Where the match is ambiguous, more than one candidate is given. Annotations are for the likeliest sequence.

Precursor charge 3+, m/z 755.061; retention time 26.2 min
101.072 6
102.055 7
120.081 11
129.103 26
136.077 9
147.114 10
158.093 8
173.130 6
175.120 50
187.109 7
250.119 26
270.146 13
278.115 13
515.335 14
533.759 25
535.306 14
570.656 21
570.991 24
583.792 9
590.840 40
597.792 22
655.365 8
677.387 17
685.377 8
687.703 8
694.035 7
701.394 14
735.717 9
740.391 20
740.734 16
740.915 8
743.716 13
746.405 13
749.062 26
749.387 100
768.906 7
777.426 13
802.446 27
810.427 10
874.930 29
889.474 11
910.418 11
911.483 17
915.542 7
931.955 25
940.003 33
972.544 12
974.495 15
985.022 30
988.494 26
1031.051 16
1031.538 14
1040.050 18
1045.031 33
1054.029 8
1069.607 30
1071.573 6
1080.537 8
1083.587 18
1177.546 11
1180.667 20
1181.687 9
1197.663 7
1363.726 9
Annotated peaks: 175.120: y1 +R, 515.335: y4 +NLL, 701.394: y6 +GE, 802.446: y7 +T, 972.544: y9 +GI, 1069.607: y10 +P, 535.306: y10(2+), 1197.663: y11 +Q, 677.387: y12(2+) +R, 777.426: y14(2+) +AE, 278.115: b2 +NY, 910.418: b7, 533.759: b8(2+) +R, 597.792: b9(2+) +Q, 874.930: b15(2+), 931.955: b16(2+) +N, 988.494: b17(2+) +L, 1045.031: b18(2+) +L, 158.093: y1-NH3, 768.906: y14-NH3(2+), 911.483: y16-NH3(2+), 985.022: y17-NH3(2+), 1177.546: b9-NH3, 250.119: a2, 749.062: prec-H2O(3+), 749.387: prec-NH3(3+), 101.072: imm Q, 102.055: imm E, 120.081: imm F, 136.077: imm Y
Possible identities:
- NYFERAERQPGITGENLLR [very strong]
Molecular formula: C98H155N31O31
Monoisotopic mass: 2262.1505 Da
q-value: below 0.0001

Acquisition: Taxon: Desulfofundulus sp. TPOSR. Proteolytic enzyme: trypsin. The spectra come from Orbitrap Exploris 480, and fragmentation was by HCD.